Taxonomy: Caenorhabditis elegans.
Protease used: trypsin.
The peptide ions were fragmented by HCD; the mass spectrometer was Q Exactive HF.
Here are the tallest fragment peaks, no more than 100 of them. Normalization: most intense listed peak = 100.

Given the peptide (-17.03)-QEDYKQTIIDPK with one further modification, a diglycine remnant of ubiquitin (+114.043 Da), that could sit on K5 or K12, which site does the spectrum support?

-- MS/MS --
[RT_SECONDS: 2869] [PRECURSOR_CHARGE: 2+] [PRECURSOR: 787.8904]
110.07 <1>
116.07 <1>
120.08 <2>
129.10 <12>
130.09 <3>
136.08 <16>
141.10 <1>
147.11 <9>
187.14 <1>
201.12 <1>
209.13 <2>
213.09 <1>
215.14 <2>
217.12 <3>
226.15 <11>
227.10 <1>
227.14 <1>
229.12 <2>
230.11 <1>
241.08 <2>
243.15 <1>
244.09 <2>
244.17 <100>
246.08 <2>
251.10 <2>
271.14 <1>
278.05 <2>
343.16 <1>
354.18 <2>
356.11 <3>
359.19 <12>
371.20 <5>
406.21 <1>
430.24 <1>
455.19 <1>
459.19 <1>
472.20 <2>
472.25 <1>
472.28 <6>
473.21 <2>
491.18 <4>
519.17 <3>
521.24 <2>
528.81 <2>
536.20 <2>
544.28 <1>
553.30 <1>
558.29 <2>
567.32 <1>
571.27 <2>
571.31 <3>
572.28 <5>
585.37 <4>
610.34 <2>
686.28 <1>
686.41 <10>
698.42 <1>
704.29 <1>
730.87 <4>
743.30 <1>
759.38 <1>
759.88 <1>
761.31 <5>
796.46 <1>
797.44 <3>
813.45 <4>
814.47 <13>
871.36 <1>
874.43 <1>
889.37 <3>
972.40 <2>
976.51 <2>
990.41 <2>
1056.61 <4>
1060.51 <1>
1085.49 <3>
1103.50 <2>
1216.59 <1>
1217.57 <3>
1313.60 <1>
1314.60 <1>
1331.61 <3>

When tested against y2 at 244.17, y3 at 359.19 and y7 at 814.47, the placement at K5 holds and the placement at K12 does not. Answer: K5 ((-17.03)-QEDYK(+114.04)QTIIDPK).

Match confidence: very high
Fragment annotation:
- 147.11: y1
- 244.17: y2
- 359.19: y3
- 472.28: y4
- 585.37: y5
- 686.41: y6
- 814.47: y7
- 1056.61: y8
- 528.81: y8^2
- 610.34: y9^2
- 241.08: b2
- 356.11: b3
- 519.17: b4
- 761.31: b5
- 889.37: b6
- 990.41: b7
- 1103.50: b8
- 1216.59: b9
- 1331.61: b10
- 129.10: y1-18
- 130.09: y1-17
- 226.15: y2-18
- 227.14: y2-17
- 796.46: y7-18
- 797.44: y7-17
- 743.30: b5-18
- 871.36: b6-18
- 972.40: b7-18
- 1085.49: b8-18
- 1313.60: b10-18
- 213.09: a2
- 491.18: a4
- 187.14: int TI-28
- 201.12: int ID-28
- 215.14: int TI
- 229.12: int ID
- 230.11: int QT
- 371.20: int K(+114.04)Q
- 406.21: int YK(+114.04)
- 472.25: int K(+114.04)QT
- 521.24: int DYK(+114.04)
- 136.08: immonium Y
- 1314.60: b10-18 M+1